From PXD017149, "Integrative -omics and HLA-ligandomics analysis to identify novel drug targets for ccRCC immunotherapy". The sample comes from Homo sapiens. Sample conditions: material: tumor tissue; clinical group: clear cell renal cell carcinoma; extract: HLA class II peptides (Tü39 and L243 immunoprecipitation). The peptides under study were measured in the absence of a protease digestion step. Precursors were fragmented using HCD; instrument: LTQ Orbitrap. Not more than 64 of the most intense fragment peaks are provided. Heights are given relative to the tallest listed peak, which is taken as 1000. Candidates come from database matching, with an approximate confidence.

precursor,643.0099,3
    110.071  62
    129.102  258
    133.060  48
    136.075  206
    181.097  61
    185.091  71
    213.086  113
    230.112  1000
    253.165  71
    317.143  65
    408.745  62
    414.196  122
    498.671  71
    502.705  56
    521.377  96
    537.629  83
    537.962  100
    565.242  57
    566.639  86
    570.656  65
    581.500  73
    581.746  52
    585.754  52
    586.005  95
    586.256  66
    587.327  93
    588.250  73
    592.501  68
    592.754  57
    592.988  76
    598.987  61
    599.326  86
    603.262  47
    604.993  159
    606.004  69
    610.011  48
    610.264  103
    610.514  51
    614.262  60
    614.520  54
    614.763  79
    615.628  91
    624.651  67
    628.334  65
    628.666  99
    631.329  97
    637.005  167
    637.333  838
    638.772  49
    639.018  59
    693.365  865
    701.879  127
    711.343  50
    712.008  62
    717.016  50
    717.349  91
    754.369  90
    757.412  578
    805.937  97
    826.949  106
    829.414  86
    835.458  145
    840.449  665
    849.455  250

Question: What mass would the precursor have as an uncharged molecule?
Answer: Neutral mass: 1926.008 Da; formula: (m/z − 1.00728) × 3.

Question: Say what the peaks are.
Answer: 133.06 y1 | 230.11 y2 | 317.14 y3 | 414.20 y4 | 754.37 y7 | 829.41 y14(2+) | 408.75 b6(2+) | 587.33 b9(2+) | 693.37 b11(2+) | 757.41 b12(2+) | 805.94 b13(2+) | 849.46 b14(2+) | 213.09 y2-NH3 | 253.17 b2-NH3 | 840.45 b14-H2O(2+) | 637.01 parent-H2O(3+) | 637.33 parent-NH3(3+) | 185.09 internal-PS | 136.08 immonium Y

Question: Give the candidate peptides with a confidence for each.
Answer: LRYNIRQQTPDKPSPN
Conf.: 99%

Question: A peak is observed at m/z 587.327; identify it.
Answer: m/z 587.327 is assigned as b9(2+), that is, the first 9 residues (LRYNIRQQT), charge 2+.

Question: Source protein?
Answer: Cadherin-13 (CDH13, P55290), residues 282 to 297.

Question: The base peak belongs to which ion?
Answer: The ion y2 accounts for m/z 230.112: the last 2 residues (PN), charge 1+.